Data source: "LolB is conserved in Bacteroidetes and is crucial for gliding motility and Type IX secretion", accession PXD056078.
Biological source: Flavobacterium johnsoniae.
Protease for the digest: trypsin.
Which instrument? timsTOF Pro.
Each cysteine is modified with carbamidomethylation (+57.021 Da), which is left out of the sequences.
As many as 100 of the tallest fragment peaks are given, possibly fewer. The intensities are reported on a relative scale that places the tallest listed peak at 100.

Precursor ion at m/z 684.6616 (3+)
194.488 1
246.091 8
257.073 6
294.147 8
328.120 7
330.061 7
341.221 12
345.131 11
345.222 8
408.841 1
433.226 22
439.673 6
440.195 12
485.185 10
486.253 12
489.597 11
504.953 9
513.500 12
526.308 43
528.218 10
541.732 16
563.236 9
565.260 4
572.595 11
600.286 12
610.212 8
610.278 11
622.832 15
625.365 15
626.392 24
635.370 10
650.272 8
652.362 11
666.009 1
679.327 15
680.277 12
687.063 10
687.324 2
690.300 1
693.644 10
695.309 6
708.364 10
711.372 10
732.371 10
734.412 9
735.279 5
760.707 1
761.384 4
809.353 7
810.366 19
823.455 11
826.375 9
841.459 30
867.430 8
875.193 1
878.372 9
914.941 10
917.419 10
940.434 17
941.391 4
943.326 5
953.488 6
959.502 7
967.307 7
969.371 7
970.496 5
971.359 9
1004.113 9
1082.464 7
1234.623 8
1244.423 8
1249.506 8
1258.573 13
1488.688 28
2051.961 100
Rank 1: (-17.03)-QLAHMMNCLESEVHTLR
Confidence: 0.90
Molecular formula: C85H138N26O27S3 | Cleavages seen: 8 of 16 | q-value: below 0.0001 | Observed mass: 2050.963 Da | Residues the ladder does not order: Q1-H4, S11-V13, H14-R17
Annotated peaks:
b4: 433.23
b8 2+: 485.19
y4: 526.31
b9 2+: 541.73
y11 2+: 679.33
b6: 695.31
b7: 809.35
y13 2+: 810.37
y7-H2O: 823.46
y7: 841.46
b8: 969.37
y8: 970.50
b9: 1082.46
y12: 1488.69